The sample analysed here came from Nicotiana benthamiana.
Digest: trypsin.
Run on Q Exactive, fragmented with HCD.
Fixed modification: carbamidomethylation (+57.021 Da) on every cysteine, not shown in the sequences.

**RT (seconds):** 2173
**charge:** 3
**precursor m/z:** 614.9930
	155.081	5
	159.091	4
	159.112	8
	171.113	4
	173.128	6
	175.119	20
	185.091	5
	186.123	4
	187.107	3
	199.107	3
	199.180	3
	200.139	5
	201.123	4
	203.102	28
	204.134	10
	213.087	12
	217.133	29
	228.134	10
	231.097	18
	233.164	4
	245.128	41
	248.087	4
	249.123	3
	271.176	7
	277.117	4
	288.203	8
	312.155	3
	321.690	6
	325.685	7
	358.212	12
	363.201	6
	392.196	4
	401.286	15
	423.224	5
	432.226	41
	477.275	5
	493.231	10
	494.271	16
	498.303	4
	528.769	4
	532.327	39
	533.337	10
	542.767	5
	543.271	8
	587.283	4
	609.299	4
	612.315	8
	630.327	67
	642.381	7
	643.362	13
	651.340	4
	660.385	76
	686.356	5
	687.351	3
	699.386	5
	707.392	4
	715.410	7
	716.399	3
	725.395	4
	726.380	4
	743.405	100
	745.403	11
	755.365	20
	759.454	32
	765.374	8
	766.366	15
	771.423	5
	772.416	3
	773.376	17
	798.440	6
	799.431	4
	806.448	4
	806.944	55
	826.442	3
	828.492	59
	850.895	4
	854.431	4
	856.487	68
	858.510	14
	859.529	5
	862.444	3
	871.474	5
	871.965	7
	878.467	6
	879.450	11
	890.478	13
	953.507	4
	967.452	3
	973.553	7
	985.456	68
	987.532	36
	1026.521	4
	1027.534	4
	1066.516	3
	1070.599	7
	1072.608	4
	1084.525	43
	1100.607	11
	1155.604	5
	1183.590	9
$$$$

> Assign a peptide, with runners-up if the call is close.
TEAERVSPDVVQMLLR (90%)

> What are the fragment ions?
- 660.39: y5
- 985.46: b9
- 806.94: y14++
- 1084.53: b10
- 532.33: y4
- 759.45: y6
- 203.10: a2
- 175.12: y1
- 755.37: b7-H2O
- 231.10: b2
- 773.38: b7
- 401.29: y3
- 643.36: y5-NH3
- 213.09: b2-H2O
- 358.21: int. MLL
- 228.13: int. VQ
- 493.23: b9++
- 1183.59: b11
- 288.20: y2
- 159.11: int. VS-CO
- 973.55: y8
- 1070.60: y9
- 271.18: y2-NH3
- 771.42: y13++
- 200.14: int. VQ-CO
- 185.09: int. SP
- 1155.60: a11
- 542.77: b10++
- 587.28: b5
- 967.45: b9-H2O
- 187.11: int. VS
- 312.16: int. PDV
- 1066.52: b10-H2O

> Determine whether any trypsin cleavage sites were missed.
The chain stayed uncut after R5, which makes 1.

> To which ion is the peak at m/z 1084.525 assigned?
mz=1084.525; ion=b10; description=the first 10 residues (TEAERVSPDV), charge 1+